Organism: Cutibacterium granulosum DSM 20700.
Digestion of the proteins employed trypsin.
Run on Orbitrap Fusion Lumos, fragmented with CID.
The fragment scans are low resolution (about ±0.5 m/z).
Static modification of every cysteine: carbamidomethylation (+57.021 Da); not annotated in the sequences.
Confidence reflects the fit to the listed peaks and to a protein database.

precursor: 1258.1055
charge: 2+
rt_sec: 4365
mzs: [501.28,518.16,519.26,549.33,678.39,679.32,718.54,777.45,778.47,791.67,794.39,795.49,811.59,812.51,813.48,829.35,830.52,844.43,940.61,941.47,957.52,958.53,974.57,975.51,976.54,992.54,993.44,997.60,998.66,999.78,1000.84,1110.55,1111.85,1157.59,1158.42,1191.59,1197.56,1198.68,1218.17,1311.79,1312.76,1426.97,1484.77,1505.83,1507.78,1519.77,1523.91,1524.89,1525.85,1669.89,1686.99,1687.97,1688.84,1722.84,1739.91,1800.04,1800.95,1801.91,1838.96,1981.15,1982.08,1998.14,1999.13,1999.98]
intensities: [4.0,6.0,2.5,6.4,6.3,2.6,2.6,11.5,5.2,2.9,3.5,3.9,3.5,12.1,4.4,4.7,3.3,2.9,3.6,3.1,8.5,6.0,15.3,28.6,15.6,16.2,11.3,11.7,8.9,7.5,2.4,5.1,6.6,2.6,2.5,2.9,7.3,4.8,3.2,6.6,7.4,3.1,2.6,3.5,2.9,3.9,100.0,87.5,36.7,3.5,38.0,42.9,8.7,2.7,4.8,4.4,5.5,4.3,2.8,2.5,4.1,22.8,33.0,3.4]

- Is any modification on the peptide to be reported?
  No reportable modification.

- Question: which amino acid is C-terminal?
  The residue is arginine (R).

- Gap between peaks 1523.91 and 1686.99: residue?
  A gap of 163.08 fits tyrosine (Y), residue mass 163.06.

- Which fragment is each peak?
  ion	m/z
y4	549.33
y5 +E	678.39
y6 +V	777.45
y7 +Y	940.61
y8 +G	997.60
y9 +L	1110.55
y10 +S	1197.56
y11 +N	1311.79
y12 +D	1426.97
y13 +P	1523.91
y14 +Y	1686.99
y15 +L	1800.04
y17 +PT	1998.14
y20(2+) +MGQ	1157.59
b5	518.16
b8 +PTL	829.35
b9 +Y	992.54
y13-H2O	1505.83
y14-NH3	1669.89
y17-NH3	1981.15
b5-NH3	501.28
b8-H2O	811.59
b8-NH3	812.51
b9-H2O	974.57
b9-NH3	975.51
b5 M+1	519.26
y5 M+1	679.32
y6 M+1	778.47
b8-NH3 M+1	813.48
b8 M+1	830.52
b9-NH3 M+1	976.54
b9 M+1	993.44
y8 M+1	998.66
y10 M+1	1198.68
y13 M+1	1524.89
y14 M+1	1687.97
y15 M+1	1800.95
y17 M+1	1999.13

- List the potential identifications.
  NSMGQPTLYPDNSLGYVENFIR, 0.99